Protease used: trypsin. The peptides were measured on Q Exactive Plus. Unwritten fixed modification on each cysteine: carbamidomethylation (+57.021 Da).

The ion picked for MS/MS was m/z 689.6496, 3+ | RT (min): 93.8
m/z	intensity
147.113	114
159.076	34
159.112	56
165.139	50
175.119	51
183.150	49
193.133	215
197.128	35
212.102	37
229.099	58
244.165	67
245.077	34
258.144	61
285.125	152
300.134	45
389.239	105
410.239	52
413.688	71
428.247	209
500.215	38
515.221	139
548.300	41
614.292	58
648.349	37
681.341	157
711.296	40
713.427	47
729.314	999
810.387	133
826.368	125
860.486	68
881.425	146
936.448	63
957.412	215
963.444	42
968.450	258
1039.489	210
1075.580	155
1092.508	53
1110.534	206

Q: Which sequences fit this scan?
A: RNEDVDPMAASAEYELEK [99%]

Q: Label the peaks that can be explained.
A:
m/z 147.113: y1
m/z 389.239: y3
m/z 681.341: y5
m/z 810.387: y6
m/z 881.425: y7
m/z 968.450: y8
m/z 1039.489: y9
m/z 1110.534: y10
m/z 515.221: b4
m/z 614.292: b5
m/z 729.314: b6
m/z 826.368: b7
m/z 413.688: b7^2
m/z 957.412: b8
m/z 258.144: y2-18
m/z 1092.508: y10-18
m/z 711.296: b6-18
m/z 159.076: int. AS
m/z 229.099: int. PM
m/z 245.077: int. ED

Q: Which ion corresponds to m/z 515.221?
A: m/z: 515.221 | Ion: b4 | Description: the first 4 residues (RNED), charge 1+

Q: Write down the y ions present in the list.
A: y1, y3, y5, y6, y7, y8, y9 and y10.

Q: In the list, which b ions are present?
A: b4, b5, b6, b7 and b8.

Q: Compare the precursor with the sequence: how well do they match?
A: Theoretical m/z 689.6494; mass error +0.3 ppm.